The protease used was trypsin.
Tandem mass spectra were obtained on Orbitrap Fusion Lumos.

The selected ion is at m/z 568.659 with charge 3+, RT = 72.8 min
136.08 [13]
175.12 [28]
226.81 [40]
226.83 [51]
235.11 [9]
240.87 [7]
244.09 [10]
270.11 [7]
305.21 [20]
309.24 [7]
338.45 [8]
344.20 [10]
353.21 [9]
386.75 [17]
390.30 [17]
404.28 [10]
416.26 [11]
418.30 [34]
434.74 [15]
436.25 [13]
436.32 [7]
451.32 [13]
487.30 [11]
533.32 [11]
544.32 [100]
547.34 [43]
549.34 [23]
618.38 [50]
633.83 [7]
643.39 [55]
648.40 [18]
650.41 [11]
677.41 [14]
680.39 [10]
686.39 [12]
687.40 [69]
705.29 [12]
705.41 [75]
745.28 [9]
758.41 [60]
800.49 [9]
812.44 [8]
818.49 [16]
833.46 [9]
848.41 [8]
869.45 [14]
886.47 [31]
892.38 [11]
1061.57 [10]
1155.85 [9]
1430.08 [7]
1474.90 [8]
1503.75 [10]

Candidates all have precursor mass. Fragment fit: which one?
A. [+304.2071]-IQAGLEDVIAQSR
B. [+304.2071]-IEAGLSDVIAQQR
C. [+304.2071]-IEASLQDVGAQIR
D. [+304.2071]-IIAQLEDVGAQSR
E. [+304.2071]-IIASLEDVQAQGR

Choice C ([+304.2071]-IEASLQDVGAQIR).

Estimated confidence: near certain
Fragment matches: y_1 = 175.12; int. QD = 244.09; whole tag = 305.21; a_1 = 390.30; y_3 = 416.26; b_1 = 418.30; y_8-H2O 2+ = 434.74; y_4 = 487.30; y_5 = 544.32; b_2 = 547.34; b_3 = 618.38; y_6 = 643.39; a_4 = 677.41; b_4-H2O = 687.40; b_4 = 705.41; y_7 = 758.41; b_5-H2O = 800.49; b_5 = 818.49; y_8-NH3 = 869.45; y_8 = 886.47; b_7 = 1061.57